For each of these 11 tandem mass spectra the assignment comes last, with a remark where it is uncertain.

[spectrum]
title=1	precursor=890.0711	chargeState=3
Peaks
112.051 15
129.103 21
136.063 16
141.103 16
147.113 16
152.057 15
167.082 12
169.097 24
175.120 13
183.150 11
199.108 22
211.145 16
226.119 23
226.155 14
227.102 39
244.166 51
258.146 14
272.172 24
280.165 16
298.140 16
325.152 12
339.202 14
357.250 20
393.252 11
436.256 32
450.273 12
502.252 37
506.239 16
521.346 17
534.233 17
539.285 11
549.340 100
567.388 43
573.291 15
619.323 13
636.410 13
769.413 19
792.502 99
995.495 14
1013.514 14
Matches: {"VS[Phospho]PTSTGHQEGTTTAPEGGGTTWAQK selected as M+2": "25%"}
Peaks accounted for:
129.103: y1-H2O
147.113: y1
169.097: b2-H3PO4
258.146: y2-NH3

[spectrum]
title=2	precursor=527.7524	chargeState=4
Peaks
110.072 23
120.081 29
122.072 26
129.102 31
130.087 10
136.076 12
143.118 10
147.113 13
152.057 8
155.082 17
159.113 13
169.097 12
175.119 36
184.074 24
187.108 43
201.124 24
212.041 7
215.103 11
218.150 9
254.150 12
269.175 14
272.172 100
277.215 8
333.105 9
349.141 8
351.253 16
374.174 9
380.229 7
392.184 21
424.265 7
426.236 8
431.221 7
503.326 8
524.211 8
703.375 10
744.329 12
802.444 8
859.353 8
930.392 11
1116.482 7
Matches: {"KLS[Phospho]DPVSVADSVGNDRDPR selected as M+1": "45%", "GPS[Phospho]RQISQGAQSGNQGASVAK": "15%", "KLSDPVS[Phospho]VADSVGNDRDPR selected as M+1": "5%"}
Peaks accounted for (top candidate):
175.119: y1
272.172: y2
426.236: b4-H3PO4
524.211: b4

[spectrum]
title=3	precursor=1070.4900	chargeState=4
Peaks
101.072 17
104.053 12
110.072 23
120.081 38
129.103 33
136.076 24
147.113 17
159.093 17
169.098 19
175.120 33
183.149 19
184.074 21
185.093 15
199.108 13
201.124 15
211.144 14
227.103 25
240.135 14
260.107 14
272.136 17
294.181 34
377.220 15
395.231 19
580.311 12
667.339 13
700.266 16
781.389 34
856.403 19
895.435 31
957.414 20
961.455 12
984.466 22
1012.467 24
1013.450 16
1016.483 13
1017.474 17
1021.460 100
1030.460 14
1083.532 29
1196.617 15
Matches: {"NGSNGFAS[Phospho]PLTTPPVTANYQMQMPMPMHLVQSQSNHQR selected as M+2": "25%", "NGSNGFASPLTT[Phospho]PPVTANYQMQMPMPMHLVQSQSNHQR selected as M+2": "10%", "NGS[Phospho]NGFASPLTTPPVTANYQMQMPMPMHLVQSQSNHQR selected as M+2": "5%", "NGSNGFASPLTTPPVTANY[Phospho]QMQMPMPMHLVQSQSNHQR selected as M+2": "5%"}
Positional isomers that this scan does not fully resolve.
Peaks accounted for (top candidate):
101.072: imm(Q)
104.053: imm(M)
110.072: imm(H)
120.081: imm(F)
136.076: imm(Y)
175.120: y1
294.181: PPV internal
395.231: TPPV internal
580.311: PPVTAN internal
667.339: y11++
781.389: y13++
856.403: y7
895.435: y15++
984.466: y8
1016.483: y17-NH3++
1017.474: y26+++
1083.532: y9
1196.617: y10

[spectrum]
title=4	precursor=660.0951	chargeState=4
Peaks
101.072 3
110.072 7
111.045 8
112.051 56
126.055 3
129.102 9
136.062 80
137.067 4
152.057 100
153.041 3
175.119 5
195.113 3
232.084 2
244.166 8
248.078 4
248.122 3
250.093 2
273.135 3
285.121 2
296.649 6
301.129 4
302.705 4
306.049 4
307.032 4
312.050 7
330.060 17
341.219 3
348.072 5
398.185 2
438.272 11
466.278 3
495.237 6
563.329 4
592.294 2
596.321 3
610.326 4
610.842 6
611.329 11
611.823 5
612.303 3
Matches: no peptide assigned

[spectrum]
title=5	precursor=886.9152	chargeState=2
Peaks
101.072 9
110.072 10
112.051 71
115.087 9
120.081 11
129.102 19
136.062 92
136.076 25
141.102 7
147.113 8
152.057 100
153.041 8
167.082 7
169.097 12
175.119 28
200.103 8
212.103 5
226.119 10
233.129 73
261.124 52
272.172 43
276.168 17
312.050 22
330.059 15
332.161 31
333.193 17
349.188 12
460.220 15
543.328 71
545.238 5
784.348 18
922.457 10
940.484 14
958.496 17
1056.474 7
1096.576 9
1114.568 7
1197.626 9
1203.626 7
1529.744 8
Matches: {"PYAQTGVSGTST[Phospho]PIGTR": "35%", "PYAQTGVS[Phospho]GTSTPIGTR": "30%", "PYAQTGVSGTS[Phospho]TPIGTR": "15%", "PYAQTGVSGT[Phospho]STPIGTR": "15%"}
Positional isomers that this scan does not fully resolve.
Peaks accounted for (top candidate):
101.072: imm(Q)
136.076: imm(Y)
175.119: y1
233.129: a2
261.124: b2
276.168: y2
332.161: b3
333.193: y3
460.220: b4
543.328: y5
958.496: y10-H3PO4
1056.474: y10

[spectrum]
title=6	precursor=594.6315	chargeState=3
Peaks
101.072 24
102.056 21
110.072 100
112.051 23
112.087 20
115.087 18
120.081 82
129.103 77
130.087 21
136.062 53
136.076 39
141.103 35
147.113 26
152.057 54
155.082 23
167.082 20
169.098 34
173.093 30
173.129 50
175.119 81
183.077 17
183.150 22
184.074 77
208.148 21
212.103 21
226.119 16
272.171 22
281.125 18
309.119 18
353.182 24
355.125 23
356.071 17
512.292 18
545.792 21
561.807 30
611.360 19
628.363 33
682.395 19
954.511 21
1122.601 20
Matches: {"EAGDSSLPAGSQAVIHSR": "90%"}
Peaks accounted for:
101.072: imm(Q)
102.056: a1
110.072: imm(H)
112.087: imm(R-NH3)
173.093: a2
175.119: y1
183.077: b2-H2O
226.119: PAG internal
355.125: b4-H2O
512.292: y4
561.807: y11++
611.360: y5
682.395: y6
954.511: y9
1122.601: y11

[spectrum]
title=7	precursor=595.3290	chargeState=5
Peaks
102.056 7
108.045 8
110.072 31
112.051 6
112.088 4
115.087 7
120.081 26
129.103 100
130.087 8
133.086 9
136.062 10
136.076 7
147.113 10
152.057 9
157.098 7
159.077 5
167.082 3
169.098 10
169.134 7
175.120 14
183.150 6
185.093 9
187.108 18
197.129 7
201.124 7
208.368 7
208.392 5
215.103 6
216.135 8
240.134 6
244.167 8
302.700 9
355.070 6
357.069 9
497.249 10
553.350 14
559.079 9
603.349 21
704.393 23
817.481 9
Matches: {"TTKPLGSSLNKKPASLAPS[Phospho]PVITGSSKPK selected as M+1": "30%", "TTKPLGSSLN[Deamidated]KKPASLAPS[Phospho]PVITGSSKPK": "10%", "TT[Phospho]KPLGSSLNKKPASLAPSPVITGSSKPK selected as M+1": "5%", "TTKPLGSSLNKKPAS[Phospho]LAPSPVITGSSKPK selected as M+1": "5%"}
Peaks accounted for (top candidate):
129.103: y1-H2O
130.087: y1-NH3
147.113: y1
157.098: b3-H2O++
185.093: b2-H2O
244.167: y2
603.349: y6
704.393: y7
817.481: y8

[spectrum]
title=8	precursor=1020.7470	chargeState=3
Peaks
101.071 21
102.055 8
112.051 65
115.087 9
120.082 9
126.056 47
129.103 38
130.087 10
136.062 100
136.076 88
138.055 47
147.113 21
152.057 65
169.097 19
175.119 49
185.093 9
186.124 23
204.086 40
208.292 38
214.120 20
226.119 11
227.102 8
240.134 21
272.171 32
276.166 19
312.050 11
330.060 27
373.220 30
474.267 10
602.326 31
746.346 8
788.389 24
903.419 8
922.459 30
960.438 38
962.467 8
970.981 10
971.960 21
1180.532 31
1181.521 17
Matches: {"GS[Phospho]ITYS[Phospho]NRSGQYGGYQGYGDADQTPTR selected as M+1": "10%", "GSIT[Phospho]YS[Phospho]NRSGQYGGYQGYGDADQTPTR selected as M+1": "10%", "GSIT[Phospho]YSNRS[Phospho]GQYGGYQGYGDADQTPTR selected as M+1": "5%", "GSITYS[Phospho]NRS[Phospho]GQYGGYQGYGDADQTPTR selected as M+1": "5%"}
Positional isomers that this scan does not fully resolve.
Peaks accounted for (top candidate):
101.071: imm(Q)
136.076: imm(Y)
175.119: y1
240.134: b3-H3PO4
276.166: y2
373.220: y3
474.267: y4
602.326: y5
788.389: y7
903.419: y8
960.438: y9
1180.532: y11

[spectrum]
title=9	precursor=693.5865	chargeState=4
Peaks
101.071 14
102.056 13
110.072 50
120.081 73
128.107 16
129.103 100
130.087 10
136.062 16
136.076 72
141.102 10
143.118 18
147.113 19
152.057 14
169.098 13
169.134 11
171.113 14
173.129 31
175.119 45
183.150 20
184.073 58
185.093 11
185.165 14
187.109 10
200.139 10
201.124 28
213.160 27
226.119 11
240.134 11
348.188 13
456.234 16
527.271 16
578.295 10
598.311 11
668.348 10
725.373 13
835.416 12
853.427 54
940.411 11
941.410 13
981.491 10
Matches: {"NKSS[Phospho]VVSISTYLDDAKQPGTAAGSHR selected as M+2": "20%", "NKSSVVS[Phospho]ISTYLDDAKQPGTAAGSHR selected as M+2": "20%", "NKS[Phospho]SVVSISTYLDDAKQPGTAAGSHR selected as M+2": "20%", "NKSSVVSISTY[Phospho]LDDAKQPGTAAGSHR selected as M+2": "10%"}
Positional isomers that this scan does not fully resolve.
Peaks accounted for (top candidate):
101.071: imm(Q)
110.072: imm(H)
136.076: imm(Y)
175.119: y1
226.119: b2-NH3
456.234: y4
527.271: y5
598.311: y6
725.373: y21+++
835.416: y9-H2O
853.427: y9
981.491: y10

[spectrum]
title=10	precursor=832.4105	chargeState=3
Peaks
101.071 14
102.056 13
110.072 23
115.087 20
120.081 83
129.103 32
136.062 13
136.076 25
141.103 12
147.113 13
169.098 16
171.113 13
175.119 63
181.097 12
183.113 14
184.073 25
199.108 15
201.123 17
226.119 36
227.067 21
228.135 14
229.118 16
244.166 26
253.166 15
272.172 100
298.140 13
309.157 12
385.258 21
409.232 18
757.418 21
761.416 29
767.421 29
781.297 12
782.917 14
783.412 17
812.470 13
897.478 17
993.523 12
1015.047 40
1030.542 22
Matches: {"LRPTSGTTT[Phospho]PQSGVSMANLEPLR selected as M+2": "25%", "LRPTS[Phospho]GTTTPQSGVSMANLEPLR selected as M+2": "10%", "LRPTSGTT[Phospho]TPQSGVSMANLEPLR selected as M+2": "5%", "LRPTSGT[Phospho]TTPQSGVSMANLEPLR selected as M+2": "5%"}
Positional isomers that this scan does not fully resolve.
Peaks accounted for (top candidate):
101.071: imm(Q)
102.056: imm(E)
175.119: y1
253.166: b2-NH3
385.258: y3
812.470: y7
897.478: b9-H3PO4
1030.542: y9

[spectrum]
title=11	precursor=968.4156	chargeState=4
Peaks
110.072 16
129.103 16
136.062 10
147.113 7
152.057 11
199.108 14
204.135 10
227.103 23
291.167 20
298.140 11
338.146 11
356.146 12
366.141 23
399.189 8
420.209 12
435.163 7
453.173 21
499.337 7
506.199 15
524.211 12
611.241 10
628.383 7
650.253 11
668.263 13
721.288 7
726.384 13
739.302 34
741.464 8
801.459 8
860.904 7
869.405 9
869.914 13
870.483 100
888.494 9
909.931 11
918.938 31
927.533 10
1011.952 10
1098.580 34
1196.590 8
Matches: {"KAAQEPTPEEAT[Phospho]PEAT[Phospho]PDSDEDDAATDGEIEVRPK selected as M+1": "20%", "KAAQEPTPEEAT[Phospho]PEATPDSDEDDAAT[Phospho]DGEIEVRPK selected as M+1": "10%", "KAAQEPTPEEAT[Phospho]PEATPDS[Phospho]DEDDAATDGEIEVRPK selected as M+1": "10%", "KAAQEPTPEEATPEAT[Phospho]PDSDEDDAAT[Phospho]DGEIEVRPK selected as M+1": "5%"}
Positional isomers that this scan does not fully resolve.
Peaks accounted for (top candidate):
129.103: y1-H2O
147.113: y1
499.337: y4
628.383: y5
726.384: b7
741.464: y6
927.533: y8

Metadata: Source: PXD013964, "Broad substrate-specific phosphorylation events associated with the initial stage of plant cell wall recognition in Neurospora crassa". Taxonomy: Neurospora crassa. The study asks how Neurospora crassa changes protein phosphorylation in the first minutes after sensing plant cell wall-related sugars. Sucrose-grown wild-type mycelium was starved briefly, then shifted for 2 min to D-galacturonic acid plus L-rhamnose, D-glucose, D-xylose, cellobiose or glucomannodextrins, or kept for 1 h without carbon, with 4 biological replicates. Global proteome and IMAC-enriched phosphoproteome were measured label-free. The protease here was trypsin. MS used: Q Exactive.